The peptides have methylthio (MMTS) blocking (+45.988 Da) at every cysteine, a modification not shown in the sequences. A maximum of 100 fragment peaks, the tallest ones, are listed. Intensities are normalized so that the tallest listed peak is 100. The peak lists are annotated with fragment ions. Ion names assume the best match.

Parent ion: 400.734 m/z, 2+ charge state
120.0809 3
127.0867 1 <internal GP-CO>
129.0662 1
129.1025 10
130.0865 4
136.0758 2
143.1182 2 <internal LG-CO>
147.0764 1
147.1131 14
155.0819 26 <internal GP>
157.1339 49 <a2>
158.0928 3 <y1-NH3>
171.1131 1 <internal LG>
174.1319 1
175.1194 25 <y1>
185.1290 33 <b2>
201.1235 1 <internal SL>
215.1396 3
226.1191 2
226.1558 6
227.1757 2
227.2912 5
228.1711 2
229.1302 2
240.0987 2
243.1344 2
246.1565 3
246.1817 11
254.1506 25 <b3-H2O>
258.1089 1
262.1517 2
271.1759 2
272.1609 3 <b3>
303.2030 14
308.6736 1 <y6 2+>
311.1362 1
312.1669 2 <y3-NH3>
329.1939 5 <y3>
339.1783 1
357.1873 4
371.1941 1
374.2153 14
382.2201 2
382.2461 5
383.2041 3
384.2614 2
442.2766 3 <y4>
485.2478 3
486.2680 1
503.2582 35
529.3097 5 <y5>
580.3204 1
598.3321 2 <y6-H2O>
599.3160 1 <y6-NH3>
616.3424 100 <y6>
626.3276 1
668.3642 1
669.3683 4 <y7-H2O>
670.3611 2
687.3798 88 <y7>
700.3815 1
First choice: LASSLGPR
How sure: very high, 99%
Modified residues: none
Calculated mass: 799.4552 Da
Observed mass: 799.453 Da
Residues whose order the peaks leave open: G6-P7

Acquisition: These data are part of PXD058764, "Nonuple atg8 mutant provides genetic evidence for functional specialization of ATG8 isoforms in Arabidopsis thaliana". The specimen is from Arabidopsis thaliana. Sample conditions: strain: Col-0; material: seedlings, 7-day-old; extract: streptavidin pull-down of biotinylated proteins, on-bead trypsin digest. Proteins were subjected to digestion with trypsin. The spectra come from Orbitrap Exploris 480, and fragmentation was by HCD.